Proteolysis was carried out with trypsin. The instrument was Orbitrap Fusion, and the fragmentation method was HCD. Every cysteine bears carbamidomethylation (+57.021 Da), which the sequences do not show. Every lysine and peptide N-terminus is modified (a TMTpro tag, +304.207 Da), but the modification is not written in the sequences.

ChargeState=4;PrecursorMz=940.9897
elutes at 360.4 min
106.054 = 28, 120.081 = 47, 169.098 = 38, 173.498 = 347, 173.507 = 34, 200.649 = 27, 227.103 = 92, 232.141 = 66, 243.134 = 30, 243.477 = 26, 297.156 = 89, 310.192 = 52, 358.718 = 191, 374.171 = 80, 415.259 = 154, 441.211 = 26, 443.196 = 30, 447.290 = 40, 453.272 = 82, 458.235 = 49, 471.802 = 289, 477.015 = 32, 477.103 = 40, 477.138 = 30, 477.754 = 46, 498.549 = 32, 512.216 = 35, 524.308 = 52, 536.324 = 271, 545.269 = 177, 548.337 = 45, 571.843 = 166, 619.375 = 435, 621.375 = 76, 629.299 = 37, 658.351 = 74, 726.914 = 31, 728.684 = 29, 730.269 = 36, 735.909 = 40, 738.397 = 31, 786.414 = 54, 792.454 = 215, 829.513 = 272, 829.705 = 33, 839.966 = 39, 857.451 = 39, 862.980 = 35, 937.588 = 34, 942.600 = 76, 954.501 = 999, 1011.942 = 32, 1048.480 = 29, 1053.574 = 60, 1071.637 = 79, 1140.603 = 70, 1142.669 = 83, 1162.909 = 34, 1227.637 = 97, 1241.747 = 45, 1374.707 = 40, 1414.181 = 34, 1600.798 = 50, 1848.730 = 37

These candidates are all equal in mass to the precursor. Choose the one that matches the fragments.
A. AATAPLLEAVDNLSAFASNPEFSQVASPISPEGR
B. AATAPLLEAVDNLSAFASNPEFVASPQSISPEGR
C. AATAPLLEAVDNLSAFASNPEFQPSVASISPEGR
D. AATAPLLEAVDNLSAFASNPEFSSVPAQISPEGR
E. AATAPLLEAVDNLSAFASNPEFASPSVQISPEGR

D, i.e. AATAPLLEAVDNLSAFASNPEFSSVPAQISPEGR.

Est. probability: 99%
Fragment annotation: 120.081 -> imm(F), 169.098 -> AP internal, 227.103 -> PE internal, 232.141 -> y2, 243.134 -> LE internal, 297.156 -> PAQ internal, 374.171 -> PEF internal, 441.211 -> y4-NH3, 447.290 -> b2, 453.272 -> PLLE internal, 458.235 -> y4, 477.754 -> y9++, 524.308 -> PLLEA internal, 545.269 -> y5, 548.337 -> b3, 619.375 -> b4, 658.351 -> y6, 786.414 -> y7, 829.513 -> b6, 857.451 -> y8, 942.600 -> b7, 954.501 -> y9, 1053.574 -> y10, 1071.637 -> b8, 1140.603 -> y11, 1142.669 -> b9, 1227.637 -> y12, 1241.747 -> b10, 1374.707 -> y13, 1600.798 -> y15